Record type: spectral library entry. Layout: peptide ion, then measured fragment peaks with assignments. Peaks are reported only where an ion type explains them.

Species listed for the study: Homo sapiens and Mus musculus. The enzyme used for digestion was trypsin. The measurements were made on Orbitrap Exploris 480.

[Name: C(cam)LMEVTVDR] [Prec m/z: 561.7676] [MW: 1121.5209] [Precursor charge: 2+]
# mass int Ion
962.497 6 y8
849.412 69 y7
831.400 2 y7-H2O
718.373 31 y6
700.363 6 y6-H2O
589.331 25 y5
534.206 2 b4
490.262 16 y4
473.235 3 y4-NH3
405.162 8 b3
389.214 4 y3
372.188 2 y3-NH3
274.122 29 b2
273.118 7 y2-NH3
261.090 8 internal ME
246.127 100 a2
201.123 10 internal VT
183.113 10 internal VT-H2O
175.119 45 y1
133.043 19 a1
END
Match confidence: 0.99

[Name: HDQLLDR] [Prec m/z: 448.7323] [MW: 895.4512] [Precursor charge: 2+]
# mass int Ion
759.398 79 y6
742.370 5 y6-NH3
741.390 2 y6-H2O
722.343 3 b6
644.372 45 y5
627.346 14 y5-NH3
626.361 9 y5-H2O
516.314 12 y4
494.235 7 b4
440.224 4 precursor-NH3++
403.231 7 y3
381.150 6 b3
363.141 14 b3-H2O
357.177 11 internal DQL
304.161 73 b5++
290.145 6 y2
273.120 8 y2-NH3
253.093 45 b2
244.092 16 internal DQ
175.119 100 y1
158.092 15 y1-NH3
END
Match confidence: 0.99

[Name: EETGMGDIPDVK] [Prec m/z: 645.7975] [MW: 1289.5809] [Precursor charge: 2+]
# mass int Ion
1032.508 21 y10
931.452 16 y9
874.433 11 y8
743.393 47 y7
686.371 6 y6
571.349 27 y5
458.261 100 y4
440.251 6 y4-H2O
399.151 31 b4-H2O
361.208 5 y3
361.117 6 internal GMGD
342.130 13 b3-H2O
312.155 16 internal PDV
259.092 21 b2
246.181 49 y2
241.082 24 b2-H2O
231.097 37 a2
147.113 20 y1
129.102 16 y1-H2O
END
Match confidence: 0.99